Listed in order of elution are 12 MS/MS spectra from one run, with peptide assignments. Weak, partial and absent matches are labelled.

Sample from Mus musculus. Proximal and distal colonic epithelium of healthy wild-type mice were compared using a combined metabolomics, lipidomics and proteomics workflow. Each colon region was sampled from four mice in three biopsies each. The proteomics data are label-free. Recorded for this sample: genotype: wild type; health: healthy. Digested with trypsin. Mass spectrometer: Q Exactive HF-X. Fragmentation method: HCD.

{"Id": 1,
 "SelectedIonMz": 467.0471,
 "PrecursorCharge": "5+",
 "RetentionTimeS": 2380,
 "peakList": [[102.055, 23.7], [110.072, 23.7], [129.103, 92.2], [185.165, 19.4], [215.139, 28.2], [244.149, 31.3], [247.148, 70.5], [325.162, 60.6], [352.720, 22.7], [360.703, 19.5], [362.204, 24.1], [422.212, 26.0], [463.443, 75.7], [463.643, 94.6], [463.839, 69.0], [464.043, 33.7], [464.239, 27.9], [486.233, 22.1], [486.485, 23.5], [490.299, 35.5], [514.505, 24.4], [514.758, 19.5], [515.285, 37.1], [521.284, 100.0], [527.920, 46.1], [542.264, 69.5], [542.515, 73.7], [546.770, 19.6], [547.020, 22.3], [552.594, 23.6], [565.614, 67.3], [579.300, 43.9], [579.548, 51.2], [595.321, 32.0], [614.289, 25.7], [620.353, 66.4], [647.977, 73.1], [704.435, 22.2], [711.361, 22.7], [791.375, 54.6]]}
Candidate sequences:
  QGRPVVIC[Carbamidomethyl]DKEDTETIKNTK 0.90
Mass error: +3.9 ppm
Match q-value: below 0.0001
Measured neutral mass: 2330.199 Da
Order taken from the database: Q1-V6, D9-E14, T15-I16, N18-K20
Fragment annotation: b5-NH3 (521.284) | parent-NH3^5 (463.643) | y1-H2O (129.103) | parent-H2O^5 (463.443) | parent-NH3^5 isotope (463.839) | y14+++ (565.614) | b6-NH3 (620.353) | b3-NH3 (325.162) | y13++ (791.375) | y13+++ (527.920) | y4 (490.299) | parent-NH3^5 2nd isotope (464.043) | int TI (215.139) | parent-NH3^5 3rd isotope (464.239) | b4-NH3 (422.212) | y3 (362.204) | Imm-E (102.055) | y6++ (352.720) | y12++ (711.361) | y6 (704.435)

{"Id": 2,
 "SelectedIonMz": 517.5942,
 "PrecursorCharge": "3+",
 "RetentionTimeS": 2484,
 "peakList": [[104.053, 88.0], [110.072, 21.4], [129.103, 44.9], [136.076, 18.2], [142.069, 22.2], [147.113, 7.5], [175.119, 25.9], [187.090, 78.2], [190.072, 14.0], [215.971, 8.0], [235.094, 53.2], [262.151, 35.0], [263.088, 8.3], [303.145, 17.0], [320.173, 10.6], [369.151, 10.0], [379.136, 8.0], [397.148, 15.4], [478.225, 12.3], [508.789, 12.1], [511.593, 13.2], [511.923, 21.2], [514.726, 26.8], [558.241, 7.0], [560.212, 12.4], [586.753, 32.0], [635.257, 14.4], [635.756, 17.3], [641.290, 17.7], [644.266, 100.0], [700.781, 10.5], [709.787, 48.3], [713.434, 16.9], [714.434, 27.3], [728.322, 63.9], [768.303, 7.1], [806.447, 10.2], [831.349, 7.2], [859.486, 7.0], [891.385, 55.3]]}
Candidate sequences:
  QKVGELKDDDFEK 0.60
Measured neutral mass: 1549.761 Da
Fragment annotation: y1-H2O (129.103) | parent-NH3+++ (511.923) | y5-H2O (635.257) | parent-H2O+++ (511.593) | y1 (147.113) | y6 (768.303)

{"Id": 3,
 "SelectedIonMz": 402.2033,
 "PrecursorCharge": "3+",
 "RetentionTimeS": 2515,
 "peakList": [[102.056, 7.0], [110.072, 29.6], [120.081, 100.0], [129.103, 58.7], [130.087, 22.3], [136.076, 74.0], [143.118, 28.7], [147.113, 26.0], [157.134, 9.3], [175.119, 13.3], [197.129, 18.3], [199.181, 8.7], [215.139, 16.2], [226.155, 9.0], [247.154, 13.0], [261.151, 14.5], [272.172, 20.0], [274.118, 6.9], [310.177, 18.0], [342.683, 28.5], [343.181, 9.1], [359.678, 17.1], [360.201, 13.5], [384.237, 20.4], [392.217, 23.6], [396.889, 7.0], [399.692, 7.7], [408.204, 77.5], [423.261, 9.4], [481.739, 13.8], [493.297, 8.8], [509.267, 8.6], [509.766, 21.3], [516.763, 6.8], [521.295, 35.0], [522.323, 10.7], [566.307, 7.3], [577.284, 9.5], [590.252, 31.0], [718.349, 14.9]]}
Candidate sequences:
  ELFPKDDQGR 0.99
Mass error: -0.3 ppm
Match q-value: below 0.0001
Measured neutral mass: 1203.588 Da
Order taken from the database: E1-L2, Q8-G9
Fragment annotation: Imm-F (120.081) | y7++ (408.204) | y5 (590.252) | y6++ (359.678) | a2 (215.139) | y6 (718.349) | y8++ (481.739) | y3 (360.201) | y1 (175.119) | y7-NH3++ (399.692) | a1 (102.056)

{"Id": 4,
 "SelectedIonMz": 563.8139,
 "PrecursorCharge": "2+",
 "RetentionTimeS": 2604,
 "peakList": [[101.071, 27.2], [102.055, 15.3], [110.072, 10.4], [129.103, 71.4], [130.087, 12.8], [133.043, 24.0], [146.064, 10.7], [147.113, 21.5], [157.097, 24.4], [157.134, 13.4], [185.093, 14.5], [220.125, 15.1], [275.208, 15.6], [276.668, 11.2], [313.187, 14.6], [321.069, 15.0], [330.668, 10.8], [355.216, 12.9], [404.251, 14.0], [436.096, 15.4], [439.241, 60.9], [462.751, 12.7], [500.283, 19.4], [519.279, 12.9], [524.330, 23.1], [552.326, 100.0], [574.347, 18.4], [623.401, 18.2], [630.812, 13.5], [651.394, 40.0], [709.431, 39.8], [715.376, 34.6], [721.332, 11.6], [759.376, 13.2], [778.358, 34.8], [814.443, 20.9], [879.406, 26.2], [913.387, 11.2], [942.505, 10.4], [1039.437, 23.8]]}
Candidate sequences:
  LAQVSQPEVR 0.90
Mass error: -0.9 ppm
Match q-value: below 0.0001
Measured neutral mass: 1125.613 Da
Order taken from the database: L1-A2, S5-Q6, P7-R10
Fragment annotation: y6 (715.376) | Imm-Q (101.071) | y7 (814.443) | y4 (500.283) | Imm-E (102.055) | b3 (313.187) | a2 (157.134) | y8-H2O++ (462.751) | y8 (942.505)

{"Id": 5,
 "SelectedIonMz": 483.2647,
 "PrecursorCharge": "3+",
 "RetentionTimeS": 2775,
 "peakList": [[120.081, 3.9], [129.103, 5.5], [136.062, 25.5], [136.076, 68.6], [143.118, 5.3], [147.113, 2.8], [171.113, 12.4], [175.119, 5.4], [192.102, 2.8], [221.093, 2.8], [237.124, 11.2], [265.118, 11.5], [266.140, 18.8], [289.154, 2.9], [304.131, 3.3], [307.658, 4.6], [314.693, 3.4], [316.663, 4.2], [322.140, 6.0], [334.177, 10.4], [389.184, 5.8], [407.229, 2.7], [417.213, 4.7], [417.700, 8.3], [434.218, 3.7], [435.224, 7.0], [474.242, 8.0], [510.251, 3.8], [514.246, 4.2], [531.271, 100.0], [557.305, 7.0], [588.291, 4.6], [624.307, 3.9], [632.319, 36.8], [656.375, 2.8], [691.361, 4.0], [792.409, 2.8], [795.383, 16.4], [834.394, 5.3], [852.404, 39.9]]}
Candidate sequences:
  GLRTEVTSDTLQK 0.90
Mass error: +3.1 ppm
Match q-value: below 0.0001
Measured neutral mass: 1446.772 Da
Order taken from the database: G1-L2, R3-E5, S8-Q12
Fragment annotation: b2 (171.113) | b5 (557.305) | y1-H2O (129.103) | a2 (143.118) | y6 (691.361) | y1 (147.113) | b6 (656.375) | y7 (792.409)
Likely also present: LGYTPVC[Carbamidomethyl]R/2 at m/z 483.25, with y1 (175.119) | b3 (334.177) | y3 (434.218) | b4 (435.224) | y4 (531.271) | y5 (632.319) | y6 (795.383) | y7 (852.404)

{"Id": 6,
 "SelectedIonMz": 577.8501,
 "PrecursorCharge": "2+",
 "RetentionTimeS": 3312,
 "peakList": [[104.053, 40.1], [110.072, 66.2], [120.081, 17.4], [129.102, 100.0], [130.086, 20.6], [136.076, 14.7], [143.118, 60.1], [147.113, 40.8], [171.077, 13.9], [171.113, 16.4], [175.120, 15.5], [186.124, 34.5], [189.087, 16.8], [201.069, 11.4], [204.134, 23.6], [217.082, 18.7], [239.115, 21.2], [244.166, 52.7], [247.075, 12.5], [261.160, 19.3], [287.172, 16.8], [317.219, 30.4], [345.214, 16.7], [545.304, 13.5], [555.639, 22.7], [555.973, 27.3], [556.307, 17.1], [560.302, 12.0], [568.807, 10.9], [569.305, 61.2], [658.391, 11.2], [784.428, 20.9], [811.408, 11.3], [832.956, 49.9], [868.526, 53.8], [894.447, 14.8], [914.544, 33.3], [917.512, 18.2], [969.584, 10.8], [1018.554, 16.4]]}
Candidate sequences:
  GKTPLIAAVER 0.90
Mass error: +3.2 ppm
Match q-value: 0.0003
Measured neutral mass: 1153.686 Da
Order taken from the database: G1-K2, P4-L5, A7-E10
Fragment annotation: y8 (868.526) | b2 (186.124) | b3 (287.172) | y1 (175.120) | y5 (545.304) | y6 (658.391) | y9 (969.584)
Likely also present: HTSSWLVTPK/2 at m/z 578.31, with y1 (147.113) | b2 (239.115) | y2 (244.166) | y3 (345.214) | b7 (811.408) | y8 (917.512) | y9 (1018.554)

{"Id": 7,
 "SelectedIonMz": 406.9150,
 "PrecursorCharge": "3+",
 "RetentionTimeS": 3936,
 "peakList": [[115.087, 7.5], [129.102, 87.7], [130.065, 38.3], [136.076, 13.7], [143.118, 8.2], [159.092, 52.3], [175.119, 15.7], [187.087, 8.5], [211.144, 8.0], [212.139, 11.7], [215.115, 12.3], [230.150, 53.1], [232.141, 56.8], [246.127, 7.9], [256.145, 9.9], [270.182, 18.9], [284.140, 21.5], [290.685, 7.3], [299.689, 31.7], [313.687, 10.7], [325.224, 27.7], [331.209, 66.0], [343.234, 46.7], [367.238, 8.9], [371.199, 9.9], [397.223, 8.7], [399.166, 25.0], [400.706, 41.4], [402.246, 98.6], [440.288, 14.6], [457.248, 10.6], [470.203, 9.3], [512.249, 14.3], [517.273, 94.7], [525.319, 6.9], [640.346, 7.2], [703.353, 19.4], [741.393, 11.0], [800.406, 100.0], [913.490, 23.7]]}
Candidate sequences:
  VYC[Carbamidomethyl]IVLVKPK 0.60
Measured neutral mass: 1217.723 Da
Fragment annotation: y1-H2O (129.102) | Imm-Y (136.076)

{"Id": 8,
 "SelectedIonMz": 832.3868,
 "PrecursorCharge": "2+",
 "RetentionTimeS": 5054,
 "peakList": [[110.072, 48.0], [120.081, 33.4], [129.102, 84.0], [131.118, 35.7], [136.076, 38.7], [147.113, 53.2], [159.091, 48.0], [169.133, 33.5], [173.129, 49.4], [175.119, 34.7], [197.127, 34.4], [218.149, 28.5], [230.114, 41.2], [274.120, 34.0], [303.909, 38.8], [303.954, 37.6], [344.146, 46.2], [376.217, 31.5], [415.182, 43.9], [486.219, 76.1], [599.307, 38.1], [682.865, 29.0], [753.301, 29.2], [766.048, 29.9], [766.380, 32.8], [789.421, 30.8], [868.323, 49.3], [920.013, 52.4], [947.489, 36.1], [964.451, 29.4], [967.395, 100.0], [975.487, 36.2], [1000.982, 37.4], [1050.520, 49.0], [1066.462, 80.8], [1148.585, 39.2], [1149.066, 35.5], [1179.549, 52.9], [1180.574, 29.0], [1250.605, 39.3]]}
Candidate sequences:
  AALC[Carbamidomethyl]HFC[Carbamidomethyl]IDMLNAK 0.60
  SGEC[Carbamidomethyl]SPVPMGSFPRR 0.05
Another sequence also explains some of the peaks.
Measured neutral mass: 1662.759 Da
Fragment annotation under the best match: y1-H2O (129.102) | y1 (147.113) | Imm-H (110.072) | Imm-F (120.081) | y8 (964.451) | y2 (218.149)

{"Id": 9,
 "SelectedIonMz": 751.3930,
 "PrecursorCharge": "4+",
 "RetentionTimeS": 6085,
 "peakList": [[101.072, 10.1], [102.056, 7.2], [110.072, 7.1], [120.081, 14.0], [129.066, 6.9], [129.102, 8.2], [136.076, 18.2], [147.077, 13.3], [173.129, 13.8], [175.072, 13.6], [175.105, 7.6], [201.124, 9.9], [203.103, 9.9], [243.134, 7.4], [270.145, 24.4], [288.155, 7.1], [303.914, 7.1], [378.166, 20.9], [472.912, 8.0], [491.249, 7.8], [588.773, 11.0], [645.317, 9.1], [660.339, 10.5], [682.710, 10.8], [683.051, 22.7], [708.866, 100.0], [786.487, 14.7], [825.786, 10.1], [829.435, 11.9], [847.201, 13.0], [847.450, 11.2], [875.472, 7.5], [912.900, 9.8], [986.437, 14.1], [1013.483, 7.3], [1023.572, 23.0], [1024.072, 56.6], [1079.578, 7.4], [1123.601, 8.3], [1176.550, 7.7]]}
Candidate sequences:
  TVEEGAETPVYLALLPPDATEPHGQLVR 0.60
Measured neutral mass: 3001.543 Da
Fragment annotation: y13++ (708.866) | Imm-Y (136.076) | a2 (173.129) | y12++ (660.339) | Imm-Q (101.072) | b2 (201.124) | y13+++ (472.912) | b11 (1176.550) | b10 (1013.483) | Imm-E (102.056) | Imm-H (110.072)

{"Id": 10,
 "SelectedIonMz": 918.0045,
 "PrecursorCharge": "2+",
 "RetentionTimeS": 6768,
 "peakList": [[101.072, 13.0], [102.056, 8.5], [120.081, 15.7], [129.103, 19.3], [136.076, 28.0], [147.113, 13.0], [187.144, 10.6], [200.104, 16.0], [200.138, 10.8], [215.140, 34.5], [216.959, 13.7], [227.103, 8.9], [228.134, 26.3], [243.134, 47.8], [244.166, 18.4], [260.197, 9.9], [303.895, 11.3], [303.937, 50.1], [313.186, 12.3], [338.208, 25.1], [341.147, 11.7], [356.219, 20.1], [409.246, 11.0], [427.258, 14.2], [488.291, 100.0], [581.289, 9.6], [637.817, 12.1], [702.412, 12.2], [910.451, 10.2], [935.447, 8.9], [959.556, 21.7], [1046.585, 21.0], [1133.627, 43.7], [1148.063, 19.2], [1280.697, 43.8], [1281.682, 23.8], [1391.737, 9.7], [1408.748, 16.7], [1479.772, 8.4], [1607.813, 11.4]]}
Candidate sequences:
  ELLAQFSSGSLTLPMLK 0.99
Mass error: +1.9 ppm
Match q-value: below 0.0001
Measured neutral mass: 1833.994 Da
Order taken from the database: E1-L2, G9-L11, T12-L13, P14-M15
Fragment annotation: y4 (488.291) | b2 (243.134) | y12 (1280.697) | y11 (1133.627) | a2 (215.140) | b3-H2O (338.208) | y9 (959.556) | y10 (1046.585) | b3 (356.219) | y1-H2O (129.103) | y13 (1408.748) | int AQ (200.104) | Imm-F (120.081) | b4 (427.258) | y1 (147.113) | Imm-Q (101.072) | int LAQ (313.186) | y6 (702.412) | b4-H2O (409.246) | y2 (260.197) | y13-NH3 (1391.737) | a1 (102.056) | y14 (1479.772)

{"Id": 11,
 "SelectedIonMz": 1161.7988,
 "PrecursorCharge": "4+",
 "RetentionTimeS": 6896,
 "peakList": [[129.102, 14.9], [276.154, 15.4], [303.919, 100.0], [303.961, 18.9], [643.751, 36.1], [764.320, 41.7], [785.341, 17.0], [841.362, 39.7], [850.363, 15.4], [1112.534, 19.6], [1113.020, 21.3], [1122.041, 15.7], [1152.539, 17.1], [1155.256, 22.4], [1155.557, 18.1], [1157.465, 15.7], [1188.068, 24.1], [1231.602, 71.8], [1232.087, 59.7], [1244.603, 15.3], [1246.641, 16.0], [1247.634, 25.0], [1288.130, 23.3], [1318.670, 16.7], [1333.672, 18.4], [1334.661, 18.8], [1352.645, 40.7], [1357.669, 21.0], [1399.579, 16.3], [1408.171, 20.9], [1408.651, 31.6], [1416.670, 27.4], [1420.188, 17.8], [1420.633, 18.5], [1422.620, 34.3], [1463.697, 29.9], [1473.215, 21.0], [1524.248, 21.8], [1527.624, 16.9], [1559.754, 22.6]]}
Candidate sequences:
  MEENQHSTAEELQATLQELSDQQQMVQELTAENEKLVDEK 0.90
Mass error: +3.7 ppm
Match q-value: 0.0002
Measured neutral mass: 4643.166 Da
Order taken from the database: M1-E10, A14-T15, D21-D38, E39-K40
Fragment annotation: y21++ (1231.602) | b13++ (764.320) | y23++ (1352.645) | b15-H2O++ (841.362) | b11++ (643.751) | y24++ (1416.670) | y20++ (1188.068) | y22++ (1288.130) | y25++ (1473.215) | y24-NH3++ (1408.171) | b13 (1527.624) | b12 (1399.579) | b10 (1157.465) | y19-NH3++ (1122.041) | y2 (276.154) | b15++ (850.363) | y1-H2O (129.102)

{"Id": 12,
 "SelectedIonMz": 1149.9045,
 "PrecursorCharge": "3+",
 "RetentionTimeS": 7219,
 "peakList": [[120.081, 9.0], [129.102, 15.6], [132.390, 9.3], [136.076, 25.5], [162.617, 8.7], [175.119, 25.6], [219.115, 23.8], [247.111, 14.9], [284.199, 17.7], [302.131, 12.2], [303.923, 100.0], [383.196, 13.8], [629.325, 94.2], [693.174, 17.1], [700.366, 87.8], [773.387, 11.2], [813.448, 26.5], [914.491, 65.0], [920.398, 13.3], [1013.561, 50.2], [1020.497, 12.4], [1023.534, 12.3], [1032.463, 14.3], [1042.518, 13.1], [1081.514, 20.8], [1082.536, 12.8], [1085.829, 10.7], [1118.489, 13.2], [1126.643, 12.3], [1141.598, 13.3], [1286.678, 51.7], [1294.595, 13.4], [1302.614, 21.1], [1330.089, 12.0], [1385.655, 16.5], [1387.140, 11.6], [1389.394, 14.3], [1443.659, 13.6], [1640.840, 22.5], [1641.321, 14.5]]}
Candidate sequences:
  SFEANAFHDVLATYGPLDNVC[Carbamidomethyl]IVTLAPELDR 0.90
Mass error: +2.9 ppm
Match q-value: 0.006
Measured neutral mass: 3446.692 Da
Order taken from the database: S1-V10, L11-A12, T13-V20, P27-D30
Fragment annotation: y5 (629.325) | y6 (700.366) | y8 (914.491) | y11 (1286.678) | y9 (1013.561) | y7 (813.448) | y1 (175.119) | Imm-Y (136.076) | b12 (1302.614) | b20++ (1081.514) | int VLA (284.199) | b13-H2O (1385.655) | int GPLD (383.196) | b10 (1118.489) | y10 (1126.643) | Imm-F (120.081)